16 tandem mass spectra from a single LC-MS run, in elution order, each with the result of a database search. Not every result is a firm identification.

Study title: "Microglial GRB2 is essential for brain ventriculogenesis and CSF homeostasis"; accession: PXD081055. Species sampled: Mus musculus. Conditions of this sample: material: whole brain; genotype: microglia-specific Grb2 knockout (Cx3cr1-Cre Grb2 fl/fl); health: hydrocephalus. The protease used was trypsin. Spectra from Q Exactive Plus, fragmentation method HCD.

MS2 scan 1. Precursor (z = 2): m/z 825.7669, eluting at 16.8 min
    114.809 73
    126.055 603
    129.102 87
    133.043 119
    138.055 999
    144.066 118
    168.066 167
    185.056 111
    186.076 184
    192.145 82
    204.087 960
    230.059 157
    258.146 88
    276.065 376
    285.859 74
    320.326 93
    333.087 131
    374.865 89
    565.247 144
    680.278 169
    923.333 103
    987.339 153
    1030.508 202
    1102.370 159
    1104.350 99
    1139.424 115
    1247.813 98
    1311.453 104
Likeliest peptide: C(cam)DGDTDC(cam)M(ox)DSSDEK - 90%
Annotated peaks: 129.10 -> y1-H2O, 133.04 -> a1, 258.15 -> y2-H2O, 276.07 -> b2, 333.09 -> b3, 565.25 -> y5, 680.28 -> y6, 987.34 -> y8, 1102.37 -> y9, 1139.42 -> y10-CH4SO

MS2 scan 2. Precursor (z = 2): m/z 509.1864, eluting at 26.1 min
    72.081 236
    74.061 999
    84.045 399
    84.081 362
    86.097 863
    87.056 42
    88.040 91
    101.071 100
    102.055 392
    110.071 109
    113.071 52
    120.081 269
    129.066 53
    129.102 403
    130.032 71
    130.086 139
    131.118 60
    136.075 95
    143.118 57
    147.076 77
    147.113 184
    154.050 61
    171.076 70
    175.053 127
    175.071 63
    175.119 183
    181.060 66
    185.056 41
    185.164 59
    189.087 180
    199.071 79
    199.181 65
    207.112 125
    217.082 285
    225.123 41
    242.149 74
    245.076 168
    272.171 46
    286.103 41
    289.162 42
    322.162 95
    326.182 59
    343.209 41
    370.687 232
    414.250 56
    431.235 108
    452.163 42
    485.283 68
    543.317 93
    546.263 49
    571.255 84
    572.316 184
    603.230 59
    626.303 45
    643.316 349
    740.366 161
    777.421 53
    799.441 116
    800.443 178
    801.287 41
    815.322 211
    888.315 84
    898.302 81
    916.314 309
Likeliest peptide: unassigned

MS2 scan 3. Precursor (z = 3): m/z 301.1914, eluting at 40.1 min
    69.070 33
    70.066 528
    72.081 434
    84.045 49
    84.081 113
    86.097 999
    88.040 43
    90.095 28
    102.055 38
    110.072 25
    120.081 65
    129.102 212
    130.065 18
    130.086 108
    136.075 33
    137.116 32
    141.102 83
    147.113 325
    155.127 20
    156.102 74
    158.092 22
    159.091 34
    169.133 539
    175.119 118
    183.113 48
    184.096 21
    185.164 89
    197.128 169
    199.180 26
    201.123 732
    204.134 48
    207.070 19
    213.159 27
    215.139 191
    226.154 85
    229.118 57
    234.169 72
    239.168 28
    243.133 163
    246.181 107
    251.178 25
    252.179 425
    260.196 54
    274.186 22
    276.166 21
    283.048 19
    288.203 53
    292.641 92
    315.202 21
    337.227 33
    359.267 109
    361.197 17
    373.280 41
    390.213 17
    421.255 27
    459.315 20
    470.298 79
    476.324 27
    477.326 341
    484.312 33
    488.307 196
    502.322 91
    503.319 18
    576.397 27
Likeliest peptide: no confident match

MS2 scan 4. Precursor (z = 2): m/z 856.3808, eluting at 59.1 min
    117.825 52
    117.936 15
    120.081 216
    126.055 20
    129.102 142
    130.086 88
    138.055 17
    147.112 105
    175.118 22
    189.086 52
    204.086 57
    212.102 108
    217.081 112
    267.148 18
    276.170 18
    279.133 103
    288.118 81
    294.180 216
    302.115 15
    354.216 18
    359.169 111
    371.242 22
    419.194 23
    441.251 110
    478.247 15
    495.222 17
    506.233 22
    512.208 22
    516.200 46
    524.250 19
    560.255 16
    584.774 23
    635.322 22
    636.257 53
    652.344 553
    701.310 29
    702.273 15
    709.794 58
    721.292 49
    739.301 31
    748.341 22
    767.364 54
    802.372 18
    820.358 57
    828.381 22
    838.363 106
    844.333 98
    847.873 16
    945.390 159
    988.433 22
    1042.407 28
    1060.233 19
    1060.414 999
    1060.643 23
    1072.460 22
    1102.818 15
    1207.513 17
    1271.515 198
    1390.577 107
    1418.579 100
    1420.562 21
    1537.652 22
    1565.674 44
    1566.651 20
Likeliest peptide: no reliable match

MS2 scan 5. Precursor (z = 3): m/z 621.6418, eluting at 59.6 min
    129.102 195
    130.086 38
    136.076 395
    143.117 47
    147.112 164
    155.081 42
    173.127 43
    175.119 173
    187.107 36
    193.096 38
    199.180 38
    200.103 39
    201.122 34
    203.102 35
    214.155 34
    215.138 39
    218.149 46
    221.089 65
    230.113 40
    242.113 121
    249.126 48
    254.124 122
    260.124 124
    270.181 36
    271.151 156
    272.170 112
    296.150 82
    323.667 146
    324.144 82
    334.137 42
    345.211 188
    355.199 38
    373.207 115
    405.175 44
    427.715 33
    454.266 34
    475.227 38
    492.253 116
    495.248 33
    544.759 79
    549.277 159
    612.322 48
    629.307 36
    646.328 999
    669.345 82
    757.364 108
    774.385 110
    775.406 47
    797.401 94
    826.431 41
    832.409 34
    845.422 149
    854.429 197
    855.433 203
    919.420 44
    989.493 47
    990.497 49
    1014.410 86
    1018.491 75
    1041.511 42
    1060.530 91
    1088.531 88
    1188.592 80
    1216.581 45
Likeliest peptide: not identified

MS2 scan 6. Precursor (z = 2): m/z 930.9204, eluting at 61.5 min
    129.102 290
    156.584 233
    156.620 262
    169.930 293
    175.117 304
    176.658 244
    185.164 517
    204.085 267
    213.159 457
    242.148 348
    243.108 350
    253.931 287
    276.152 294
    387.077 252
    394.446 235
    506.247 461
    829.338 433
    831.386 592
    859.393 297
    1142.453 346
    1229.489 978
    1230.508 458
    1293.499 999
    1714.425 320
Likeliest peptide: VLQNLSTM(ox)EC(cam)YTEEK - 90%
Annotated peaks: 129.10 -> y1-H2O, 185.16 -> a2, 213.16 -> b2, 276.15 -> y2, 506.25 -> y4, 829.34 -> y6, 1229.49 -> y10-CH4SO, 1293.50 -> y10

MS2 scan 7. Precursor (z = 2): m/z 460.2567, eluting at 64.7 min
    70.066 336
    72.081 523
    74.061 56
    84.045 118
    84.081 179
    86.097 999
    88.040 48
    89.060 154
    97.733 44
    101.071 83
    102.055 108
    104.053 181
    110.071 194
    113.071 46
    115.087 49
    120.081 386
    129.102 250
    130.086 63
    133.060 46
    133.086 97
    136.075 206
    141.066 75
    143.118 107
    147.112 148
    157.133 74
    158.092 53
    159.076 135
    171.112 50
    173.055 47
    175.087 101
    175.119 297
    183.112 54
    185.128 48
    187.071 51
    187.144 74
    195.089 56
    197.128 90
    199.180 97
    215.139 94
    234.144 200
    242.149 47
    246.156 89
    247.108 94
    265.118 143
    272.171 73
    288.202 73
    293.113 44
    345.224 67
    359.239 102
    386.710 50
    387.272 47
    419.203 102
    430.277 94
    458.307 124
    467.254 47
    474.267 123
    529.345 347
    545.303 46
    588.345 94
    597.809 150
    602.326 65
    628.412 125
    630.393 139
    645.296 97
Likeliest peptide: GTMTGLALR - 90%
Annotated peaks: 74.06 -> Imm-T, 86.10 -> Imm-L/I, 104.05 -> Imm-M, 141.07 -> b2-H2O, 158.09 -> y1-NH3, 159.08 -> b2, 175.12 -> y1, 242.15 -> internal-GLA, 288.20 -> y2, 359.24 -> y3, 529.35 -> y5, 630.39 -> y6

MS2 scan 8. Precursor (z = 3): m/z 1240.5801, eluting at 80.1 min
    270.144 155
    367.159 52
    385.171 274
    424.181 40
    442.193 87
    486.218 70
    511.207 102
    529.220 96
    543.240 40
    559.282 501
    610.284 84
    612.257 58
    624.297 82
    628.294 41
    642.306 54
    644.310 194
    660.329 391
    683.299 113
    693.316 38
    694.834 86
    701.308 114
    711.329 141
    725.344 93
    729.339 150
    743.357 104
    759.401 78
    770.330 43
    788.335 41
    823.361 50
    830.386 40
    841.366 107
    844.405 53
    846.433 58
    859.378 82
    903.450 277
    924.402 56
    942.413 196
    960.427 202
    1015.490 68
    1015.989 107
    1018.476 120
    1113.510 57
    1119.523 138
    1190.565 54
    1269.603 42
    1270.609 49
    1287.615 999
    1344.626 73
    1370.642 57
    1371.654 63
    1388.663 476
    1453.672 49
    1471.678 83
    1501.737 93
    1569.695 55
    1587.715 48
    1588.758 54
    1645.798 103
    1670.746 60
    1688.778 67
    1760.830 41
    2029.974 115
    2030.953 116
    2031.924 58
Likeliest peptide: no peptide assigned

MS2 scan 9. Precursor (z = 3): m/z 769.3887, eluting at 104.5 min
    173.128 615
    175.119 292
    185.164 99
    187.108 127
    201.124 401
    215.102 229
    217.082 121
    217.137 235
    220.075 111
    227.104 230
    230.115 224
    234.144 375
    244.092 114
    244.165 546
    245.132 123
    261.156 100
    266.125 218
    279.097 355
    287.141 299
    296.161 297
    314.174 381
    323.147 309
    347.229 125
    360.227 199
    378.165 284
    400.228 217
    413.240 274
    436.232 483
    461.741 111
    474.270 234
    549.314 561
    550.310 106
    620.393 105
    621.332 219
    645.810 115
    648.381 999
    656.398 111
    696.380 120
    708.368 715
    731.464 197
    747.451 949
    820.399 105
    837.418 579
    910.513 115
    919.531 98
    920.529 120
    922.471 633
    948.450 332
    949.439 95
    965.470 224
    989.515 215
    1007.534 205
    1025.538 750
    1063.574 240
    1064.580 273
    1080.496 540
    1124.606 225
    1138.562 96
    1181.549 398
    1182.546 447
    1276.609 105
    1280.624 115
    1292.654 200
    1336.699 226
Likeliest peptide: unknown
Several fragments fit a peptide of similar m/z: GAHGIIVVYDVTDQESFNNVK (3+, m/z 769.05): 266.13 -> b3, 323.15 -> b4, 360.23 -> y3, 436.23 -> b5, 474.27 -> y4, 549.31 -> b6, 621.33 -> y5, 648.38 -> b7, 708.37 -> y6, 747.45 -> b8, 910.51 -> b9, 965.47 -> y8, 1025.54 -> b10, 1080.50 -> y9, 1124.61 -> b11, 1181.55 -> y10

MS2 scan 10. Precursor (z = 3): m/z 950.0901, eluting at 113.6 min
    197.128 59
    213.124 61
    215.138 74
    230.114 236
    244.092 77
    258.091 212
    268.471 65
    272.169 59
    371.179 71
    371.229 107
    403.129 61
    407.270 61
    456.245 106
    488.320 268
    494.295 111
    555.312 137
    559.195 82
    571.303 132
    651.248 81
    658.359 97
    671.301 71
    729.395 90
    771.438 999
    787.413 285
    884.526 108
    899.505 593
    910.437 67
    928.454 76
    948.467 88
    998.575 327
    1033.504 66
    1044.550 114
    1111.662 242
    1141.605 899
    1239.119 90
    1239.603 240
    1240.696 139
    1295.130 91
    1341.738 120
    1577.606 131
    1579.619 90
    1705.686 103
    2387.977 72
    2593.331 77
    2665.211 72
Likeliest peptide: no confident match
Several fragments fit a peptide of similar m/z: NEEDATELVGLAQAVNAR (2+, m/z 950.48): 244.09 -> b2, 658.36 -> y6, 729.40 -> y7, 899.51 -> y9, 998.58 -> y10, 1111.66 -> y11, 1240.70 -> y12

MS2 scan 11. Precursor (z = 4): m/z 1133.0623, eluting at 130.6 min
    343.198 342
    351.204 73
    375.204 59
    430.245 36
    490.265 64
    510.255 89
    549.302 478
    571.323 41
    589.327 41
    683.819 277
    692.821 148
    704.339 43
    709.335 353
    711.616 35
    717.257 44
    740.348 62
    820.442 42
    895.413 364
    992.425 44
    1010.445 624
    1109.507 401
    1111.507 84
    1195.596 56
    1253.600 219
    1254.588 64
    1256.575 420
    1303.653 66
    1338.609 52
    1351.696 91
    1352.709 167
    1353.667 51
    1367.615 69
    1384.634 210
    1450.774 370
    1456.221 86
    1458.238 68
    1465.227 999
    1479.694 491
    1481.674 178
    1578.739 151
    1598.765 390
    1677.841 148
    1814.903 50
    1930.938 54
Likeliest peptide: unassigned

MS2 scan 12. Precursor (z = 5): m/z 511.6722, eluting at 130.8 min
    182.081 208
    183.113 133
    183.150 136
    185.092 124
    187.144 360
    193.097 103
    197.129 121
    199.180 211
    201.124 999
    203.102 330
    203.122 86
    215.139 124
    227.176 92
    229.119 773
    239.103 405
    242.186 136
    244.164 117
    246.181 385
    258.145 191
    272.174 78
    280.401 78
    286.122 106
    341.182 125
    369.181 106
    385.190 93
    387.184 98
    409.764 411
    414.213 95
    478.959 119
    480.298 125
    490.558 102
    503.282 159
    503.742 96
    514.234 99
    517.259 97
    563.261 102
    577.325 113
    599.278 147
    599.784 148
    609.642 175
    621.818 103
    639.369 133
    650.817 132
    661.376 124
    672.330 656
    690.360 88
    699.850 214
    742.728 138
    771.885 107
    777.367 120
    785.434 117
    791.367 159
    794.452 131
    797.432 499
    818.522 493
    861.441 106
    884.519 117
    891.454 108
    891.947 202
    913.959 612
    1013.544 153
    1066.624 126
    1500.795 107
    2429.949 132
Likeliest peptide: none found

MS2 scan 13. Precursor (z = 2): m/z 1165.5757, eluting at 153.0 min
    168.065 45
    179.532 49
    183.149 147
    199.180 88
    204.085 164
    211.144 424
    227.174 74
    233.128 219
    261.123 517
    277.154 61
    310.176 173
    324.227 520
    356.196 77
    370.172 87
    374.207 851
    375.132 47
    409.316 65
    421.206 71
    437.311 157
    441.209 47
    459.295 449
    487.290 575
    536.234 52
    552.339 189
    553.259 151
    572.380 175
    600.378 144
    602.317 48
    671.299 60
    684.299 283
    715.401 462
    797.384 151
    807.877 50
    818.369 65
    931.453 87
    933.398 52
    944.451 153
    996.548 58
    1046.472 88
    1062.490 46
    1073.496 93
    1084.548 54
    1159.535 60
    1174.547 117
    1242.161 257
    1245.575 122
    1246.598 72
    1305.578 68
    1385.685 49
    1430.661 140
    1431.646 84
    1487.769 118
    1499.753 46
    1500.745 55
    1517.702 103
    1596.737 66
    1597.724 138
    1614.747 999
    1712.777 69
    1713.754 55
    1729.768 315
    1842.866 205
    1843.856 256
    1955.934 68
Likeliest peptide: unassigned

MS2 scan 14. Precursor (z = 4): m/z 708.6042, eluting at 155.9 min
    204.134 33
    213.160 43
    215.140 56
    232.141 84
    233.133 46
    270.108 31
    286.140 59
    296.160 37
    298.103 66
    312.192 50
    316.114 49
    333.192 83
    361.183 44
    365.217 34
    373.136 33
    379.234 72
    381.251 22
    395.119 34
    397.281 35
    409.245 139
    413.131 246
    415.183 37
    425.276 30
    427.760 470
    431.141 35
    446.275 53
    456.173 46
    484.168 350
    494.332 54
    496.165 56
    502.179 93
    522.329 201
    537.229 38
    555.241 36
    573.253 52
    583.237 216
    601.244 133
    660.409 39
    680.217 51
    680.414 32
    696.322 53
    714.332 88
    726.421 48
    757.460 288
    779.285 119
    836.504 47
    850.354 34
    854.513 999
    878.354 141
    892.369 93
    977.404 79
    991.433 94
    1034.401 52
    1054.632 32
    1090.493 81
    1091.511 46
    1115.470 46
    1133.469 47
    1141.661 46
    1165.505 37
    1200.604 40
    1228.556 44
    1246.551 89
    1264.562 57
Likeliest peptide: none found

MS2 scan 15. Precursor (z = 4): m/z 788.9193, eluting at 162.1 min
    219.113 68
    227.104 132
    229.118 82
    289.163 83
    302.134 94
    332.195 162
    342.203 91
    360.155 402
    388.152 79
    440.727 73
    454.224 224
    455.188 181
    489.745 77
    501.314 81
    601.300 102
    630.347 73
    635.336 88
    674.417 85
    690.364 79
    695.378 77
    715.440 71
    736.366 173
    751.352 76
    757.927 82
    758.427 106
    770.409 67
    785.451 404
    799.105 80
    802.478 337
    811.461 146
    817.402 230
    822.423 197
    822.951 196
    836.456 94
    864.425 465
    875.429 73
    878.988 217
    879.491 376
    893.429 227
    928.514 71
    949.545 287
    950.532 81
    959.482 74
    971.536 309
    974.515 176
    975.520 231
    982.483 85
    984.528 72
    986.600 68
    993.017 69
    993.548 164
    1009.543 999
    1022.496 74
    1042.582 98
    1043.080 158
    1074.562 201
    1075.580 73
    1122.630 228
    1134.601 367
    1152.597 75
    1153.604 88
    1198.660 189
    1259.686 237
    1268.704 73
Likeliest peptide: none found

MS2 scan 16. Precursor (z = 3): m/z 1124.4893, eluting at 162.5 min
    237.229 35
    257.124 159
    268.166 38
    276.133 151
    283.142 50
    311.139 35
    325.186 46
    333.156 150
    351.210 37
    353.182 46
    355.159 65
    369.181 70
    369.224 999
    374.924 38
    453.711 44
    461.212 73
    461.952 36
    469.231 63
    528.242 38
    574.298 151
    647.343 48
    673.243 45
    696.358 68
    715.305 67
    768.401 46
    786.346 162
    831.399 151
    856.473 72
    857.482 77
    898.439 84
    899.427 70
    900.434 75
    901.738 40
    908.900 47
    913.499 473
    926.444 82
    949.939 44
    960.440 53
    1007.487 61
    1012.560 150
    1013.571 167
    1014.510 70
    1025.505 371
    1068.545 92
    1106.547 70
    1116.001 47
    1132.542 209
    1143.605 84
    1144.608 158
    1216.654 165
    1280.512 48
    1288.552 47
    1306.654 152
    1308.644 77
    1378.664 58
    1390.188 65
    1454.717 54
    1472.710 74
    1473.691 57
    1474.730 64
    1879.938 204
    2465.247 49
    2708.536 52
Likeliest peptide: unassigned